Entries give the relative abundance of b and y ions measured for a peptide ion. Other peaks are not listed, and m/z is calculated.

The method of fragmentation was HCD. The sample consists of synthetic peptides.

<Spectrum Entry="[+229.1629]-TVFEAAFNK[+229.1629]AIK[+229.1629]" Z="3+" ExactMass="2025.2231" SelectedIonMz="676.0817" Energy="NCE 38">
<mz>331.218 376.276 430.286 459.331 489.360 516.352 560.397 577.355 589.887 625.405 660.924 706.397 725.445 733.924 769.443 777.434 798.979 825.985 995.540 1031.698 1109.583 1178.766 1249.803 1320.840 1449.883</mz>
<intensity>83 100 57 21 39 25 47 30 30 23 57 48 24 31 40 30 52 25 11 10 7 7 5 5 3</intensity>
<annotation>"b1" "y1" "b2" "y4++" "y2" "y5++" "y3" "b3" "y6++" "y7++" "y8++" "b4" "y9++" "b9++" "b10++" "b5" "y10++" "b11++" "b7" "y5" "b8" "y6" "y7" "y8" "y9"</annotation>
</Spectrum>

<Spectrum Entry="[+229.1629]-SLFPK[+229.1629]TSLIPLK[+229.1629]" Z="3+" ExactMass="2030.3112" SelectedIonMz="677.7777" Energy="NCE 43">
<mz>293.710 317.202 376.276 430.286 489.360 516.336 566.860 577.355 586.413 610.376 666.918 699.497 723.460 727.989 801.523 812.581 899.613 1000.660 1132.713 1219.745 1332.829</mz>
<intensity>4 41 58 46 11 9 10 35 100 36 26 10 11 12 3 2 3 2 1 2 2</intensity>
<annotation>"y3++" "b1" "y1" "b2" "y2" "b5++" "b6++" "b3" "y3" "b7++" "b8++" "y4" "b9++" "y9++" "y10++" "y5" "y6" "y7" "b6" "b7" "b8"</annotation>
</Spectrum>

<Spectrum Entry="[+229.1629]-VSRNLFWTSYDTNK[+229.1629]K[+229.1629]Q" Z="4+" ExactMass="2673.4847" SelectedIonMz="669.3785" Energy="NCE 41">
<mz>147.076 286.690 329.239 343.711 400.253 416.271 431.300 473.787 488.321 504.334 538.845 566.827 572.372 596.359 617.351 660.867 677.890 686.415 721.406 724.393 742.398 771.930 782.758 799.912 850.436 861.592 864.970 907.457 938.504 946.567 995.046 1076.683 1086.086 1132.646 1173.634 1191.710 1320.726 1598.816</mz>
<intensity>14 58 39 51 23 15 12 44 17 54 100 27 9 23 21 15 18 4 35 6 6 35 6 51 3 3 17 5 7 17 3 3 2 5 8 4 3 5</intensity>
<annotation>"y1" "b3++" "b1" "b4++" "b5++" "b2" "y3++" "b6++" "y4++" "y2" "y5++" "b7++" "b3" "y6++" "b8++" "b9++" "y7++" "b4" "y8++" "b14+++" "b10++" "y9++" "y15+++" "b11++" "b12++" "y3" "y10++" "b13++" "y11++" "b6" "y12++" "y5" "b14++" "b7" "y15++" "y6" "b9" "b11"</annotation>
</Spectrum>

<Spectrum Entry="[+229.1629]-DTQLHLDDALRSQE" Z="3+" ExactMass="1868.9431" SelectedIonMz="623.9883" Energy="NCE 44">
<mz>148.060 345.197 363.151 412.727 446.245 469.269 519.252 526.782 574.303 584.296 619.814 632.336 687.387 703.373 818.400 933.427 1046.511 1183.570</mz>
<intensity>3 26 2 7 31 1 4 2 100 7 1 3 32 19 10 9 8 1</intensity>
<annotation>"y1" "b1" "y3" "b5++" "b2" "b6++" "y4" "b7++" "b3" "b8++" "b9++" "y5" "b4" "y6" "y7" "y8" "y9" "y10"</annotation>
</Spectrum>

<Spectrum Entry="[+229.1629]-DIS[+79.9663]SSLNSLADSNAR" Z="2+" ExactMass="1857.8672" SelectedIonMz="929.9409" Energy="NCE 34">
<mz>175.119 246.156 345.197 360.199 447.231 458.281 562.258 633.295 746.379 833.411 947.454 1060.538 1147.570 1234.602</mz>
<intensity>28 7 59 5 100 27 8 8 5 7 9 6 9 15</intensity>
<annotation>"y1" "y2" "b1" "y3" "y4" "b2" "y5" "y6" "y7" "y8" "y9" "y10" "y11" "y12"</annotation>
</Spectrum>

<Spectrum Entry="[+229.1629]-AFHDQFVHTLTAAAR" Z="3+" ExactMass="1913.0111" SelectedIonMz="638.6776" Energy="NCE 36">
<mz>175.119 246.156 293.171 301.207 317.193 350.684 388.230 414.714 420.738 448.276 488.248 489.278 537.782 585.335 602.362 606.312 656.835 700.362 703.410 713.377 828.420 840.469 939.537 975.489 1074.557 1086.605</mz>
<intensity>38 3 12 11 4 44 7 100 10 16 35 21 5 15 36 9 4 47 59 5 17 44 11 14 10 5</intensity>
<annotation>"y1" "y2" "b3++" "b1" "y3" "b4++" "y4" "b5++" "y8++" "b2" "b6++" "y5" "b7++" "b3" "y6" "b8++" "b9++" "b4" "y7" "b10++" "b5" "y8" "y9" "b6" "b7" "y10"</annotation>
</Spectrum>

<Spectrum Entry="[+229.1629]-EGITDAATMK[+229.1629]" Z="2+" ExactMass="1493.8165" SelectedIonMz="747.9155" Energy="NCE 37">
<mz>359.213 376.276 416.234 507.316 529.318 608.364 630.366 679.401 745.393 750.438 816.430 865.465 887.467 966.513 988.515 1079.597 1119.555 1136.618</mz>
<intensity>42 51 45 32 36 36 15 23 100 59 30 17 34 32 22 5 11 22</intensity>
<annotation>"b1" "y1" "b2" "y2" "b3" "y3" "b4" "y4" "b5" "y5" "b6" "y6" "b7" "y7" "b8" "y8" "b9" "y9"</annotation>
</Spectrum>

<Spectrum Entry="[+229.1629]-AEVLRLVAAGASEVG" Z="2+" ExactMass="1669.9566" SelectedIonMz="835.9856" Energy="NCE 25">
<mz>175.108 301.207 391.182 430.250 505.832 519.241 529.318 541.350 576.869 590.278 605.379 640.898 661.315 684.414 748.935 798.470 1010.656 1081.693 1152.730 1241.721 1280.789 1367.821 1496.863</mz>
<intensity>3 3 2 5 3 2 2 2 5 3 1 7 4 6 71 100 7 4 4 2 3 1 3</intensity>
<annotation>"y2" "b1" "y4" "b2" "b7++" "y6" "b3" "b8++" "b9++" "y7" "b10++" "b11++" "y8" "b12++" "b13++" "b14++" "b7" "b8" "b9" "y13" "b11" "b12" "b13"</annotation>
</Spectrum>

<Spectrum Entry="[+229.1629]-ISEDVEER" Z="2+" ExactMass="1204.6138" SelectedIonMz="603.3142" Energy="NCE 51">
<mz>175.119 304.162 343.254 430.286 433.204 532.273 559.329 647.299 674.356 773.424 863.374</mz>
<intensity>100 61 25 15 4 27 18 5 80 3 3</intensity>
<annotation>"y1" "y2" "b1" "b2" "y3" "y4" "b3" "y5" "b4" "b5" "y7"</annotation>
</Spectrum>

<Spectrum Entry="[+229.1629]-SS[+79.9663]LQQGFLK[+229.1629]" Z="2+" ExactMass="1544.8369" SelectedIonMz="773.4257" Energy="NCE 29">
<mz>317.202 376.276 484.201 489.360 597.285 636.428 693.450 821.508 853.402 910.423 949.567 1057.492 1062.651 1170.576</mz>
<intensity>47 100 33 38 6 17 72 42 18 4 24 7 37 10</intensity>
<annotation>"b1" "y1" "b2" "y2" "b3" "y3" "y4" "y5" "b5" "b6" "y6" "b7" "y7" "b8"</annotation>
</Spectrum>

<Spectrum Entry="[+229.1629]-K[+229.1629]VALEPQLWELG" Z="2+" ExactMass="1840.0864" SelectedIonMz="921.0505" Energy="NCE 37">
<mz>189.123 548.860 587.428 612.889 669.431 686.497 757.534 762.471 826.992 870.618 999.660 1224.772 1337.856</mz>
<intensity>3 29 13 100 25 7 10 2 3 10 26 6 2</intensity>
<annotation>"y2" "b6++" "b1" "b7++" "b8++" "b2" "b3" "b9++" "b10++" "b4" "b5" "b7" "b8"</annotation>
</Spectrum>

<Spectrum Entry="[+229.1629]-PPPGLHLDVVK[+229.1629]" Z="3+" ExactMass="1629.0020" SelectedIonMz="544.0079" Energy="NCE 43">
<mz>327.223 376.276 414.750 424.276 470.295 471.292 475.344 528.806 574.413 578.350 603.874 652.400 689.440 691.434 802.524 828.493 939.582 1056.604 1206.741 1303.794</mz>
<intensity>8 62 18 4 4 2 44 26 34 66 1 3 47 100 21 3 2 1 1 2</intensity>
<annotation>"b1" "y1" "b6++" "b2" "y6++" "b7++" "y2" "b8++" "y3" "b4" "y9++" "y10++" "y4" "b5" "y5" "b6" "y6" "b8" "y9" "y10"</annotation>
</Spectrum>

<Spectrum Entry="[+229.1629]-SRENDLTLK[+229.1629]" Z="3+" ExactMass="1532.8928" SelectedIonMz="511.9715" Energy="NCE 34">
<mz>237.155 295.707 301.677 358.698 376.276 416.212 472.754 489.360 523.277 579.819 590.407 609.356 703.492 818.518 831.416</mz>
<intensity>2 2 4 3 27 100 12 23 10 6 24 1 30 2 3</intensity>
<annotation>"b2++" "y3++" "b3++" "b4++" "y1" "b5++" "b6++" "y2" "b7++" "b8++" "y3" "y8++" "y4" "y5" "b5"</annotation>
</Spectrum>

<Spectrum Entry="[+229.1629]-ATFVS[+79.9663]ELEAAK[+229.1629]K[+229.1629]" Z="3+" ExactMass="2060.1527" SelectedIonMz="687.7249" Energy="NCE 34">
<mz>301.207 367.270 376.276 402.255 402.789 438.308 502.829 549.323 559.371 623.892 648.392 707.391 733.534 804.571 875.608 1004.650</mz>
<intensity>43 12 100 27 23 95 29 30 44 42 33 6 14 11 12 10</intensity>
<annotation>"b1" "y2++" "y1" "b2" "y3++" "y4++" "y5++" "b3" "y6++" "y7++" "b4" "y8++" "y2" "y3" "y4" "y5"</annotation>
</Spectrum>